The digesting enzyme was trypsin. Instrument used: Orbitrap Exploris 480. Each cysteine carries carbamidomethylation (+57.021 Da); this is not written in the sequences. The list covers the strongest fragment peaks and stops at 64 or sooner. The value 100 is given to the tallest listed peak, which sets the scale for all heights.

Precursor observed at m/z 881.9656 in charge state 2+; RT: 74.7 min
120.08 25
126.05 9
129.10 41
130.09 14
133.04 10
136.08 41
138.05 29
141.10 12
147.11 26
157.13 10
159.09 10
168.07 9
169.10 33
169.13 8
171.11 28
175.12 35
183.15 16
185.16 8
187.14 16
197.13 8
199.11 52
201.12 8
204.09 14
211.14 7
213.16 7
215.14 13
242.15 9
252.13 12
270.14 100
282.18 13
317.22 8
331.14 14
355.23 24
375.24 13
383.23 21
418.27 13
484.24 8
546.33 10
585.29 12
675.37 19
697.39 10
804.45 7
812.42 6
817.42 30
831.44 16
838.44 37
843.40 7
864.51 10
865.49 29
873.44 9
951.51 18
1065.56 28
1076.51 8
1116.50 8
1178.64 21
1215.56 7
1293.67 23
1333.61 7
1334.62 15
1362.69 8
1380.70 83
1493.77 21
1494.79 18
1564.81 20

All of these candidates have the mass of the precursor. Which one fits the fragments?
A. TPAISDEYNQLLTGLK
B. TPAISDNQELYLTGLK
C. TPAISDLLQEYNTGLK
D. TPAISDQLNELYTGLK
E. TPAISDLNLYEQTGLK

E.

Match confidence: secure, 99%
Interpreted peaks: y_1-H2O 129.10, y_1-NH3 130.09, imm(Y) 136.08, internal-PA-CO 141.10, y_1 147.11, internal-PA 169.10, a_2 171.11, b_2 199.11, internal-IS 201.12, a_3 242.15, b_3-H2O 252.13, b_3 270.14, internal-PAI 282.18, y_3 317.22, a_4 355.23, b_4 383.23, y_4 418.27, internal-PAISD 484.24, y_5 546.33, b_6 585.29, y_6 675.37, b_8 812.42, y_15 2+ 831.44, y_7 838.44, y_8 951.51, y_9 1065.56, y_10 1178.64, y_11 1293.67, y_12-H2O 1362.69, y_12 1380.70, y_13 1493.77, y_14 1564.81